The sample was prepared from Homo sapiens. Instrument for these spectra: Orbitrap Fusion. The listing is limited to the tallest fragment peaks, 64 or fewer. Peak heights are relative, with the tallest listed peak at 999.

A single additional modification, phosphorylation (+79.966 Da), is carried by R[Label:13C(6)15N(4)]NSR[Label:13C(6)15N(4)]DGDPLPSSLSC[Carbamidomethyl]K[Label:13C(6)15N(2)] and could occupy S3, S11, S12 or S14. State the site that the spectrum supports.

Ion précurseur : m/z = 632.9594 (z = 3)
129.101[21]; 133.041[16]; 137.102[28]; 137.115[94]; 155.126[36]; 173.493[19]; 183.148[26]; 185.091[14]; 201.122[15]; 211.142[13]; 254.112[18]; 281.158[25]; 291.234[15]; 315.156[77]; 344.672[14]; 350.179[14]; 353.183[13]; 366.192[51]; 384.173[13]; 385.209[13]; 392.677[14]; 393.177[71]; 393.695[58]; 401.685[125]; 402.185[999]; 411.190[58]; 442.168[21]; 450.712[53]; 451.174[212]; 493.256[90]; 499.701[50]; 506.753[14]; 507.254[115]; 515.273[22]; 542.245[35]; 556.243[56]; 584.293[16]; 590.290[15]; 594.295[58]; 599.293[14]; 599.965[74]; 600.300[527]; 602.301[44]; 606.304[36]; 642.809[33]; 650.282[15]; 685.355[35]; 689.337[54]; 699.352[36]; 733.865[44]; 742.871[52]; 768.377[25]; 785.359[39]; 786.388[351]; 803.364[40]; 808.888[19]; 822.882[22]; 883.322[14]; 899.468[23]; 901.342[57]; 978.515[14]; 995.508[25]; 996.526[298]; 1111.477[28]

S3 accounts for b7++ at 451.174, y7 at 786.388 and y9 at 996.526, which S11 cannot do. S3, not S12, is consistent with b7++ at 451.174, y7 at 786.388 and y9 at 996.526. The site that agrees with b7++ at 451.174, y7 at 786.388 and y9 at 996.526 is S3 and not S14. The site turns out to be S3: R[Label:13C(6)15N(4)]NS[Phospho]R[Label:13C(6)15N(4)]DGDPLPSSLSC[Carbamidomethyl]K[Label:13C(6)15N(2)].

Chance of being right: 99%
Annotation:
- 402.185: y3
- 600.300: parent-H3PO4+++
- 786.388: y7
- 996.526: y9
- 451.174: b7++
- 507.254: b9-H3PO4++
- 137.115: y1-H2O
- 315.156: y2
- 393.695: y7++
- 901.342: b7
- 556.243: b9++
- 689.337: y6
- 450.712: b8-H3PO4++
- 742.871: b14-H3PO4++
- 499.701: b8++
- 602.301: y5
- 803.364: b7-H3PO4
- 699.352: b13-H3PO4++
- 155.126: y1
- 642.809: b12-H3PO4++
- 1111.477: b9
- 183.148: internal PL-CO
- 768.377: y7-H2O
- 281.158: b2
- 899.468: y8
- 515.273: y4
- 822.882: b15-H3PO4++
- 442.168: b7-H2O++
- 584.293: y5-H2O
- 133.041: C(cam) immonium
- 201.122: internal SL
- 599.293: b11-H3PO4++
- 185.091: internal PS
- 883.322: b7-H2O
- 350.179: b3-H3PO4
- 978.515: y9-H2O
- 344.672: b6-H3PO4++
- 211.142: internal PL
- 384.173: y3-H2O
- 385.209: internal LPSS